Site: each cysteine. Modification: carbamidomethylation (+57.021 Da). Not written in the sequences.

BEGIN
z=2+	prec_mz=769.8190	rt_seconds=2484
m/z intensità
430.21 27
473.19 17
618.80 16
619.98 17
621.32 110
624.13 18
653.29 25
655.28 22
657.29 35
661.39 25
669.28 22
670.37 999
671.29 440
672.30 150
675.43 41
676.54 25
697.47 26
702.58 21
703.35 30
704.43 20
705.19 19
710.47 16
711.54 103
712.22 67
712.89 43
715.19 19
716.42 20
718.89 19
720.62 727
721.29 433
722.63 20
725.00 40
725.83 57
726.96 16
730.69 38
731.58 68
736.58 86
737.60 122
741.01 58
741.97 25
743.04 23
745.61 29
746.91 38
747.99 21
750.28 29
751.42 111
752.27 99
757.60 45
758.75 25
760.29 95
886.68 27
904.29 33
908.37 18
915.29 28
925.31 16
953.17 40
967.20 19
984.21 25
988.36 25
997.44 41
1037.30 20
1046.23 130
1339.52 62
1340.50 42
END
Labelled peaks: 670.37 = y11^2+ | 720.62 = parent-H3PO4^2+ | 621.32 = y11-H3PO4^2+ | 1339.52 = y11 | 1340.50 = y11 isotope | 657.29 = y6
Proposed peptide: AQPEECS[Phospho]PSGLQR - 0.80; alternatively AQPEECSPS[Phospho]GLQR - 0.20
The peaks do not settle the modification site.
Neutral mass: 1537.623 Da

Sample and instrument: Sample from Mus musculus. Experimental condition: material: hippocampus; time: 9 months of age; extract: TiO2-enriched phosphopeptides. Digestion was done with trypsin. Instrument and fragmentation method: LTQ Orbitrap Elite, CID. Expect fragment mass errors of up to 0.5 m/z.